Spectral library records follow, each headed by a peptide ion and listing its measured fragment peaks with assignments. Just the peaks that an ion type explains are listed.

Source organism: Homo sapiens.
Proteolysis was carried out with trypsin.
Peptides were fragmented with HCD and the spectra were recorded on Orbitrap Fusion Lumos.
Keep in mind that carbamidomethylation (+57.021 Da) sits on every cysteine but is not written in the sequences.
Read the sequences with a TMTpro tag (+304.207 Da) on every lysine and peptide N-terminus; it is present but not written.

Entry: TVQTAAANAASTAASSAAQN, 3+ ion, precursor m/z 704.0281
243.109 (85) = y2-H2O
244.093 (74) = y2-NH3
261.119 (69) = y2
315.130 (20) = y3-NH3
332.156 (43) = y3
406.262 (26) = b1
505.330 (56) = b2
633.389 (90) = b3
716.426 (55) = b4-H2O
734.437 (62) = b4
805.473 (77) = b5
876.510 (100) = b6
947.547 (87) = b7
1061.593 (35) = b8
How sure: almost certain